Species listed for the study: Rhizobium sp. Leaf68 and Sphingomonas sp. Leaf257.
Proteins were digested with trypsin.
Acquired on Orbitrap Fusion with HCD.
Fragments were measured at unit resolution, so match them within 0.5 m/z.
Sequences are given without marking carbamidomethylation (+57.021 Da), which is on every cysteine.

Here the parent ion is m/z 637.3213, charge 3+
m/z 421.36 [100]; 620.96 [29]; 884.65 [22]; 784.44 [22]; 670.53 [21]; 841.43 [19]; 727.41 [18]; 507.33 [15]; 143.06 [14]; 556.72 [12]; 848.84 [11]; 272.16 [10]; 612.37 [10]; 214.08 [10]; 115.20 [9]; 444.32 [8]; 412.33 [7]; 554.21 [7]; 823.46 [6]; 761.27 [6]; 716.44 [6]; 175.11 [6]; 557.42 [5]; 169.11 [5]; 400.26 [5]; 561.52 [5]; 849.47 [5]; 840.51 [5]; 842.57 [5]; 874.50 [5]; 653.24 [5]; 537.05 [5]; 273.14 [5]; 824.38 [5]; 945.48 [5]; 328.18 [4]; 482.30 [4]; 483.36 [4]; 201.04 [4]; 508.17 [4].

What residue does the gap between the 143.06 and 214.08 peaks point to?
A residue mass of 71.04, that of alanine (A), matches the observed gap of 71.02.

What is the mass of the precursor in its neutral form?
In daltons, 1908.942, from (m/z − 1.00728) × 3.

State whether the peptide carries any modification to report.
No, none.

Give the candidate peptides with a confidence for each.
AAAENNVQVGDPANDRLR [99%]

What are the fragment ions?
143.06 b(2), 175.11 y(1), 214.08 b(3), 421.36 y(7)^2, 444.32 y(3), 507.33 y(9)^2, 554.21 b(6)-NH3, 556.72 y(10)^2, 620.96 y(11)^2, 653.24 b(7)-NH3, 670.53 y(12)^2, 727.41 y(13)^2 or y(6)-NH3, 784.44 y(14)^2, 823.46 y(7)-H2O, 841.43 y(7), 842.57 y(7) isotope, 848.84 y(15)^2, 884.65 y(16)^2

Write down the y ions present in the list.
y1, y3, y7, y9, y10, y11, y12, y14, y15 and y16.

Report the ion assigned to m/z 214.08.
m/z 214.08 = b(3); the first 3 residues (AAA), charge 1+.